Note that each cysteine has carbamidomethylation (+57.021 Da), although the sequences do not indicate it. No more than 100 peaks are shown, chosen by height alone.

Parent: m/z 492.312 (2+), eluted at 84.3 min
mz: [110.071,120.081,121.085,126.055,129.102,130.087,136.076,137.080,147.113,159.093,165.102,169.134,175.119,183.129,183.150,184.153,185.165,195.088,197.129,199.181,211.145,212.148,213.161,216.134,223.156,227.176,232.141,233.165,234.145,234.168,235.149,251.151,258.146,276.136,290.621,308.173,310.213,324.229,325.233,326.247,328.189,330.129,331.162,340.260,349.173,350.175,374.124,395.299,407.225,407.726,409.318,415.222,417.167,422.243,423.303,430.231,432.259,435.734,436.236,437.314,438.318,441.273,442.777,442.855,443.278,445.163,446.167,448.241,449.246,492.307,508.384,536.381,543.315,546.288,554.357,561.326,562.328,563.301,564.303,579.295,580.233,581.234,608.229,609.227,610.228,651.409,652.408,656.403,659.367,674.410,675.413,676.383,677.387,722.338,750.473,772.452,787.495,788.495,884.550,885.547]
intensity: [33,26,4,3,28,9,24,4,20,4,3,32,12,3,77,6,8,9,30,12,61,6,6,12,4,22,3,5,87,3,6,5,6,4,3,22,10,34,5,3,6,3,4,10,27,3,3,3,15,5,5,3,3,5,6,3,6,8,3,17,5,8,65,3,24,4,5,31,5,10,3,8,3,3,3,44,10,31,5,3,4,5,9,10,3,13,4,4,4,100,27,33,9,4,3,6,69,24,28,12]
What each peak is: y1 = 147.113 | y2 = 234.145 | y3 = 349.173 | y4 = 448.241 | y5 = 561.326 | y6 = 674.410 | y7 = 787.495 | y8 = 884.550 | y8²⁺ = 442.777 | b2 = 197.129 | b3 = 310.213 | b5 = 536.381 | b7 = 750.473 | y1-H2O = 129.102 | y1-NH3 = 130.087 | y2-H2O = 216.134 | y3-H2O = 331.162 | y4-H2O = 430.231 | y5-H2O = 543.315 | y6-H2O = 656.403 | a2 = 169.134 | a5 = 508.384 | internal PL-CO = 183.150 | internal LV-CO = 185.165 | internal LL-CO = 199.181 | internal PL = 211.145 | internal LV = 213.161 | internal LL = 227.176 | internal PLL = 324.229 | internal LLV = 326.247 | internal LVD = 328.189 | internal LLL = 340.260 | internal LVDS = 415.222 | internal PLLL = 437.314 | internal LLVD = 441.273 | internal PLLLVD = 651.409 | internal PL-CO iso1 = 184.153 | internal PL iso1 = 212.148 | y2 iso1 = 235.149 | internal PLL iso1 = 325.233 | y3 iso1 = 350.175 | internal PLLL iso1 = 438.318 | y8²⁺ iso1 = 443.278 | y4 iso1 = 449.246 | y5 iso1 = 562.328 | internal PLLLVD iso1 = 652.408 | y6 iso1 = 675.413 | y7 iso1 = 788.495 | y8 iso1 = 885.547
Proposed sequence: VPLLLVDSK
Confidence in the match: 0.99
Molecular formula: C46H82N10O13
Theoretical neutral mass: 982.6063 Da
Explained intensity: 72%
Bonds covered: 8 of 8
Neutral mass: 982.609 Da
Residues the ladder does not order: none

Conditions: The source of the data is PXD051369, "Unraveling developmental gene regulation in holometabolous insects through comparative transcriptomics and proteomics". The sample is from Bombyx mori. The sample: material: whole animal; time: pupa, day 3 post-pupation; stage: pupa. Proteolysis was carried out with trypsin. Data were collected with HCD fragmentation on Orbitrap Exploris 480.